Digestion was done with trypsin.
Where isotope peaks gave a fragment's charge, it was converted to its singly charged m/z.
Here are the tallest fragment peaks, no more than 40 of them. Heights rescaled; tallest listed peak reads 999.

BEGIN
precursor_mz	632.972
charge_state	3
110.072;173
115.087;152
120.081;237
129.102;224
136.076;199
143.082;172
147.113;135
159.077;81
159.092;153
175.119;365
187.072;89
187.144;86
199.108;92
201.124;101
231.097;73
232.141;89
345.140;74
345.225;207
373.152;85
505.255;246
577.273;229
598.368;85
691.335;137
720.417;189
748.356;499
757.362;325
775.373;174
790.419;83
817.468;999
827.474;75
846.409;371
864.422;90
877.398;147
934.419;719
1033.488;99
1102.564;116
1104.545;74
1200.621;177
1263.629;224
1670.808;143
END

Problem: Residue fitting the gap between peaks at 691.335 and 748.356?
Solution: They sit 57.021 apart, and that matches glycine (G) (residue mass 57.021).

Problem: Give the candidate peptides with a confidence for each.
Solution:
#1 EPPRDPTAVGEGWC(cam)GLR - 99%

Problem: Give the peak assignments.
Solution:
| m/z | ion |
|---|---|
| 159.077 | int(GE-CO) |
| 159.092 | immonium W |
| 175.119 | y1 |
| 187.072 | int(GE) |
| 199.108 | a2 |
| 345.225 | y3 |
| 373.152 | int(EGW) |
| 505.255 | y4 |
| 577.273 | b5-H2O |
| 691.335 | y5 |
| 748.356 | y6 |
| 775.373 | b7-H2O |
| 846.409 | b8-H2O |
| 864.422 | b8 |
| 877.398 | y7 |
| 934.419 | y8 |
| 1033.488 | y9 |
| 1670.808 | y15 |

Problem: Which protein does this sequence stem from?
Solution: Kalirin isoform X1 (LOC118282267, A0A9R0ETS4, Spodoptera frugiperda), residues 2217 to 2233 (other genes whose proteins hold it: 1).

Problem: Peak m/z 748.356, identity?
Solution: That peak, m/z 748.356, is y6: the last 6 residues (GWCGLR), charge 1+.

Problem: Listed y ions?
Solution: y1, y3, y4, y5, y6, y7, y8, y9 and y15.

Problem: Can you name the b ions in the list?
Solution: b8.